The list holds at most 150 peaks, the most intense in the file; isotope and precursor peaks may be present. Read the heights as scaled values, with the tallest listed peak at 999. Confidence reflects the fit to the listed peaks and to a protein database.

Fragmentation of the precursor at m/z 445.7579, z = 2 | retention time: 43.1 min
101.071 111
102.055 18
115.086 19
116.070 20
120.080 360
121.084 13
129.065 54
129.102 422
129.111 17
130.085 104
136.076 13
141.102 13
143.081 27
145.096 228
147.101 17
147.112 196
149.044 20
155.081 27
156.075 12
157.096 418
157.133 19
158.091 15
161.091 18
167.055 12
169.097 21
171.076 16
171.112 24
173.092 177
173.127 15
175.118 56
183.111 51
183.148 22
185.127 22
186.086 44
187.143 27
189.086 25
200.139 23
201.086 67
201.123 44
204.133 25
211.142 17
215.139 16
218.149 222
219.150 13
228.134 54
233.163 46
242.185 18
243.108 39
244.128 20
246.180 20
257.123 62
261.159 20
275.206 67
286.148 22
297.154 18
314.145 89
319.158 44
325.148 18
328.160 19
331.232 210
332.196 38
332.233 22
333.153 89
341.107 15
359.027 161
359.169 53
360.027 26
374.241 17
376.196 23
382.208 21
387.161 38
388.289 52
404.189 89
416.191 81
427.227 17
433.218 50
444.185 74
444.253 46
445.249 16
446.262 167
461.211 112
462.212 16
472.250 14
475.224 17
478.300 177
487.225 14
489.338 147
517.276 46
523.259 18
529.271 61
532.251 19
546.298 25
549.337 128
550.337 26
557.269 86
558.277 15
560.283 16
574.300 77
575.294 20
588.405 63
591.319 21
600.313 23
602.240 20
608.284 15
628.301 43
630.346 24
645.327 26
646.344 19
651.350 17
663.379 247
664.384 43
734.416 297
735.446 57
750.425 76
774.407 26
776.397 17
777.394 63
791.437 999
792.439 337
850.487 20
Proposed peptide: VGANAFIAK
Estimated probability: 0.99
Other possibilities: none in contention
Mods: none
Intensity explained: 61%
Backbone bonds with an ion: 8 of 8
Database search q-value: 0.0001
Species: Vibrio cholerae
Measured neutral mass: 889.501 Da
Order taken from the database: none
Annotation: 101.07 int. GA-CO, 120.08 Imm-F, 121.08 Imm-F M+1, 129.07 int. GA, 129.10 a2, 130.09 y1-NH3, 147.11 y1, 157.10 b2, 157.13 int. IA-CO, 158.09 int. AN-CO, 185.13 int. IA, 186.09 int. AN, 200.14 a3, 201.12 y2-NH3, 218.15 y2, 219.15 y2 M+1, 228.13 b3, 233.16 int. FI-CO, 243.11 int. GAN, 257.12 int. ANA, 261.16 int. FI, 314.15 int. GANA, 325.15 b4-NH3, 331.23 y3, 332.20 y6^2, 332.23 y3 M+1, 333.15 int. NAF, 404.19 int. ANAF, 478.30 y4, 549.34 y5, 550.34 y5 M+1, 560.28 b6, 663.38 y6, 664.38 y6 M+1, 734.42 y7, 774.41 y8-NH3, 791.44 y8, 792.44 y8 M+1

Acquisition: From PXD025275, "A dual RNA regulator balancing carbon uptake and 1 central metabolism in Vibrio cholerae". Origin (species): Vibrio cholerae O1 biovar El Tor str. N16961. Sample details: material: cell lysate immunoprecipitate; genotype: wild type with SPA-tagged vcdP over-expression plasmid; treatment: anti-FLAG pull-down; medium: LB; time: mid-log phase. The enzyme used for digestion was trypsin. MS instrument: Q Exactive Plus | fragmentation: HCD.